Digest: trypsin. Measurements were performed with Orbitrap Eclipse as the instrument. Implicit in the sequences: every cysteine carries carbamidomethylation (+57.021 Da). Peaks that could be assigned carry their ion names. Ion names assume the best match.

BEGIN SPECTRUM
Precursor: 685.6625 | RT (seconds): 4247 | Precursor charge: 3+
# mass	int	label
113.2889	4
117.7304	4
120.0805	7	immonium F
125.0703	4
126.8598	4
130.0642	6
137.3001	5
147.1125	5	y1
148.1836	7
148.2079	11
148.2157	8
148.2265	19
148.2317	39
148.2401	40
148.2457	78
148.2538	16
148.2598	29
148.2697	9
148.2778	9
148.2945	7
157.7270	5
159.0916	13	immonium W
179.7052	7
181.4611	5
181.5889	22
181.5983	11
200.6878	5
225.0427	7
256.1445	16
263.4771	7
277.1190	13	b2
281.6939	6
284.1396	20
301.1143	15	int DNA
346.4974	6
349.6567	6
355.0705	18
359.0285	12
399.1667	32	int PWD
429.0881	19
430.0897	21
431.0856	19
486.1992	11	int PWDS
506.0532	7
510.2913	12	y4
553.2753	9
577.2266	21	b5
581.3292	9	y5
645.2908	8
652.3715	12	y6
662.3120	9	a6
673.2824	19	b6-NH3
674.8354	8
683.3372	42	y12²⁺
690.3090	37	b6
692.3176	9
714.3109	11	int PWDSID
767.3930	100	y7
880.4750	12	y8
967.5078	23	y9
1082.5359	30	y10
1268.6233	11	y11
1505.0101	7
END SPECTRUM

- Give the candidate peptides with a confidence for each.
  FEDNALPWDSIDAATYVK, probability 0.99